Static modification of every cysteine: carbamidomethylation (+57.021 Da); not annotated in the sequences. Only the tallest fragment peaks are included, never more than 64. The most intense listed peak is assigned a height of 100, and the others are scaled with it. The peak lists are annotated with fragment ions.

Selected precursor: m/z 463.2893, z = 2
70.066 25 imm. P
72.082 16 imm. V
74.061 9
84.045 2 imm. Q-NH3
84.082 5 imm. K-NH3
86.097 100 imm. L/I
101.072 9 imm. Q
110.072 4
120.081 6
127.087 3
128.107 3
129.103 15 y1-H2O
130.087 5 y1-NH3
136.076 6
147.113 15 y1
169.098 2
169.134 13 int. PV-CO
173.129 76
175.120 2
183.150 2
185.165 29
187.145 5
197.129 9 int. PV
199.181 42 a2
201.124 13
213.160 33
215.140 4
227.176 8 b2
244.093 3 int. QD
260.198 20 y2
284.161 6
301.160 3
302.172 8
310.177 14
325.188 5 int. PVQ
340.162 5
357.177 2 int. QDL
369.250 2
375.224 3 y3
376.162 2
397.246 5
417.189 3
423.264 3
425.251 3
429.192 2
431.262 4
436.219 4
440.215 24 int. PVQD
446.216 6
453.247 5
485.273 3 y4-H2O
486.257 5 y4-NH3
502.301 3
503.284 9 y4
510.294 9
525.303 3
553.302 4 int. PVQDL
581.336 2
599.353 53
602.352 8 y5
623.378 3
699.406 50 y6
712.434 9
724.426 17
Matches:
* LLPVQDLK - 0.99
Mods: none
Bonds covered: 6 of 7
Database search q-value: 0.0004
Source protein: DUF349 domain-containing protein (SRIMR7_34255, A0ABY3ZBG8)
Species: Streptomyces rimosus
Precursor neutral mass: 924.564 Da
Residues the ladder does not order: none

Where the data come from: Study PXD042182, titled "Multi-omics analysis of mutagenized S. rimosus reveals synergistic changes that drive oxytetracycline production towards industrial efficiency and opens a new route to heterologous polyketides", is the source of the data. Sample organism: Streptomyces rimosus subsp. rimosus. Sample details: material: cells. Digestion of the proteins employed trypsin. These spectra were measured on Q Exactive HF. Peaks come from MaxQuant's processed lists, in which most multiply charged fragments are given as 1+.